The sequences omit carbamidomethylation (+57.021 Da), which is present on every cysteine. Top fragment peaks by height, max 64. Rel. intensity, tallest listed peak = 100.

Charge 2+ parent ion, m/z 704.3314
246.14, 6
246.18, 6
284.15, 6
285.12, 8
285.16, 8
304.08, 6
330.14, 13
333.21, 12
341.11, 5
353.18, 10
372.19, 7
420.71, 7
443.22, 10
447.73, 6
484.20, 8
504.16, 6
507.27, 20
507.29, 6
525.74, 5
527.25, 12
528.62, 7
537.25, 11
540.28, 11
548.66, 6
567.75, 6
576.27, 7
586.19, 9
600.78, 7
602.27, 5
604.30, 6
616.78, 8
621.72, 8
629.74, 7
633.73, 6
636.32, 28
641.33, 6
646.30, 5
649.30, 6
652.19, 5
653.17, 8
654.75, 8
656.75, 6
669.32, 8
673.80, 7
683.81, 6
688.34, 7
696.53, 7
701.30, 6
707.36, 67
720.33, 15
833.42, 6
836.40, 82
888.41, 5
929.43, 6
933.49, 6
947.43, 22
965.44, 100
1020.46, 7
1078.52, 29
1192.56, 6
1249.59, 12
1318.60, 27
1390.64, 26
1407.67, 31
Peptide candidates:
1. ASGNLEEAESSSVK | 99%
Theoretical neutral mass: 1406.6525 Da
Precursor mass error: -3.0 ppm
Intensity explained: 56%
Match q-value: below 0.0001
Precursor neutral mass: 1406.648 Da
Order not shown by the fragments: A1-S2, V13-K14
Assignments: 246.18 y2, 333.21 y3, 507.27 y5, 636.32 y6, 707.36 y7, 836.40 y8, 965.44 y9, 1078.52 y10, 1192.56 y11, 1249.59 y12, 330.14 b4, 443.22 b5, 701.30 b7, 947.43 y9-H2O, 616.78 y12-NH3^2, 1318.60 y13-H2O, 285.16 int GNL, 372.19 int SGNL

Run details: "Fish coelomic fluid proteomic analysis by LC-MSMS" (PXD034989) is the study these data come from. Enzymatic digestion was performed using trypsin. The mass spectrometer was timsTOF Pro.